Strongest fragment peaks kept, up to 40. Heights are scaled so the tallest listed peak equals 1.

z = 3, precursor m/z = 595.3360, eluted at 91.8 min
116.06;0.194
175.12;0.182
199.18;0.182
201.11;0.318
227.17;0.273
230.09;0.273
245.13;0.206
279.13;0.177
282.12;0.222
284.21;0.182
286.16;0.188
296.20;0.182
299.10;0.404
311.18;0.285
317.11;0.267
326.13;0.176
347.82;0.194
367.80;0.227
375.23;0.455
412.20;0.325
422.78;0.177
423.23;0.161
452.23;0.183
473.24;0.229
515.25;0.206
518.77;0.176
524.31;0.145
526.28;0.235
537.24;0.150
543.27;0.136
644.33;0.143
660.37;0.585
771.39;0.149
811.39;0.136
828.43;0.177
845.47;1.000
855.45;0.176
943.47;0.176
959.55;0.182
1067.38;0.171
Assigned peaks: 175.12 (y1 +R); 375.23 (y3 +LS); 660.37 (y6 +GLD); 423.23 (y8²⁺ +GQ); 317.11 (b3 +NDS); 543.27 (b5 +IL); 245.13 (y2-NH3); 473.24 (y4-NH3); 771.39 (y7-NH3); 828.43 (y8-NH3); 299.10 (b3-H2O)
Potential peptides:
- NDSILLGLIGQGLDLSR (90%)
Modifications: none | Chemical formula: C77H134N22O26 | Matched intensity: 31% | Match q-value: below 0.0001 | Protein match: Quinate/shikimate dehydrogenase (NAD(+)) (aroE, Q9X5C9) | Location: 2-18 | Order not shown by the fragments: N1-S3, L6-I9, G10-Q11, G12-D14, L15-S16

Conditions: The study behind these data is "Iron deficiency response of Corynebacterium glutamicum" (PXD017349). organism=Corynebacterium glutamicum ATCC 13032. Enzyme used for proteolysis: trypsin. Data were collected on TripleTOF 6600.